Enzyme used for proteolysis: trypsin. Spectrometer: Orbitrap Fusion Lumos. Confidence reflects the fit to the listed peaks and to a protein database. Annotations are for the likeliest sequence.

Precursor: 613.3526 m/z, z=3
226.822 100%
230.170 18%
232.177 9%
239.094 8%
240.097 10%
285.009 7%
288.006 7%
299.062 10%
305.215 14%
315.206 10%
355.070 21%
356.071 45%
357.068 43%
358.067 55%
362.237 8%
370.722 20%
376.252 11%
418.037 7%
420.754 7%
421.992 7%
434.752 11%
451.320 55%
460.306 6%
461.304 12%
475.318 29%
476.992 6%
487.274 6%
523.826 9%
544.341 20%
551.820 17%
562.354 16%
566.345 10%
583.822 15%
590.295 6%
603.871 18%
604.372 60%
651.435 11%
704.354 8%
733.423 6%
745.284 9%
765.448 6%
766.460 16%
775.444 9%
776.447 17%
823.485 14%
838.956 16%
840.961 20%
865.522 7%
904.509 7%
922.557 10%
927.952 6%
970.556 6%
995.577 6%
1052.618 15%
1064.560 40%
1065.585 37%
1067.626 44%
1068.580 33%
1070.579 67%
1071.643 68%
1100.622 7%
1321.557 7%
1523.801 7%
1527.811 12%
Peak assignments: y1 +K[TMTpro] (451.320); y3 +TV (651.435); y4 +D (766.460); y5 +G (823.485); y6 +F (970.556); b1 +[TMTpro]-A (376.252); b2 +V (475.318); b4++ +HQ (370.722); b5++ +Q (434.752); whole tag (305.215)
Putative peptide: [TMTpro]-AVHQQFGDTVK[TMTpro]
Probability: 0.90
PTMs: a TMTpro tag on the N-terminus and a TMTpro tag on K11 | Theoretical neutral mass: 1837.0343 Da | Error: +0.9 ppm | Share of listed intensity explained: 15% | Stretches of unproven order: H3-Q4, T9-V10